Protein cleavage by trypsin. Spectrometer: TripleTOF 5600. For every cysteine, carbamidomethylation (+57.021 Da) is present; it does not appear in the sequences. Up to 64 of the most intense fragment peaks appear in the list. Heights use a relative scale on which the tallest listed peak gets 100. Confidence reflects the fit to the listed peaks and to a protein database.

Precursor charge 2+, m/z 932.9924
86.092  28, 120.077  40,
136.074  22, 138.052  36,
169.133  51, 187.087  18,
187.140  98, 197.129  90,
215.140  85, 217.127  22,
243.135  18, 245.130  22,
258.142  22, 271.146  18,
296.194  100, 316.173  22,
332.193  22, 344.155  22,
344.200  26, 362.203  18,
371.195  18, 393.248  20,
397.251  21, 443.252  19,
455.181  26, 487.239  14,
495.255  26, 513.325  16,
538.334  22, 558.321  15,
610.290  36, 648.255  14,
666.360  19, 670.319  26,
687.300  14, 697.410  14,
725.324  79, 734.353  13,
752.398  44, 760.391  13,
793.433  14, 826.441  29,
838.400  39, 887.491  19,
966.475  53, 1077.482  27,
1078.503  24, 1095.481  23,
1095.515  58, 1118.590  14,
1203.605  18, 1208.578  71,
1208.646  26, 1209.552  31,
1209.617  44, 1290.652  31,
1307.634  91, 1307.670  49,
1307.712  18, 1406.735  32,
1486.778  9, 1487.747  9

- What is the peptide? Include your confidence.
  TLFPVVLEQLDDYNAK
Match probability: 99%
Alternative assignments: none in contention

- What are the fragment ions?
  332.193 = y3+, 495.255 = y4+, 610.290 = y5+, 725.324 = y6+, 838.400 = y7+, 1095.481 = y9+, 1208.578 = y10+, 1307.634 = y11+, 1406.735 = y12+, 752.398 = y13++, 215.140 = b2+, 362.203 = b3+, 558.321 = b5+, 1077.482 = y9-H2O+, 197.129 = b2-H2O+, 344.200 = b3-H2O+, 371.195 = int LEQ, 136.074 = Y immonium

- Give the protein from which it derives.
  Laminin subunit alpha-4 (LAMA4, Q16363), residues 469 to 484.